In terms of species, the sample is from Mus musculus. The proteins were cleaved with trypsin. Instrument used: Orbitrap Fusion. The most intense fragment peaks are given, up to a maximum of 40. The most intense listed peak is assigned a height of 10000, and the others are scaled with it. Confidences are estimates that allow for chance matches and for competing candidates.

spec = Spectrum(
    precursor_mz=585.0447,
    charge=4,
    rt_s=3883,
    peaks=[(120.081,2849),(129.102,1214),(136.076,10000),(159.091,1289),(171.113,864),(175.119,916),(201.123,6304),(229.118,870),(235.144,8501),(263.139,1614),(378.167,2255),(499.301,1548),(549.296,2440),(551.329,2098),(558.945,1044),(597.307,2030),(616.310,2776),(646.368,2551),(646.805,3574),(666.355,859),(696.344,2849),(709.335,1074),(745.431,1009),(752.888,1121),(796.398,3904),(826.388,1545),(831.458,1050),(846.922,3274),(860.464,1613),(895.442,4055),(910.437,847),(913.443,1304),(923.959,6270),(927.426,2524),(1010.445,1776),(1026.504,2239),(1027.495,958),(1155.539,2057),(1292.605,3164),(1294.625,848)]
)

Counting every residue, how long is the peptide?
20 amino acid residues.

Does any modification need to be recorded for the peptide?
Yes: carbamidomethylation on C15.

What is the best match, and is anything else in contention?
* YVDLGPTSLVHEVTC(cam)DTKFR (confidence 99%)

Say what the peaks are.
175.119,y(1)
551.329,y(4)
666.355,y(5)
826.388,y(6)
927.426,y(7)
1026.504,y(8)
1155.539,y(9)
1292.605,y(10)
646.805,y(10)^2
696.344,y(11)^2
752.888,y(12)^2
796.398,y(13)^2
846.922,y(14)^2
895.442,y(15)^2
597.307,y(15)^3
923.959,y(16)^2
616.310,y(16)^3
263.139,b(2)
378.167,b(3)
235.144,a(2)
171.113,int LG
201.123,int SL
229.118,int DL
120.081,immonium F
136.076,immonium Y
Probable co-eluting peptide: RTIQFVDWC(cam)PTGFK, charge 3, m/z 585.63; its peaks: b(4) 499.301, b(5) 646.368, y(6) 709.335, b(6) 745.431, b(7) 860.464, y(8) 1010.445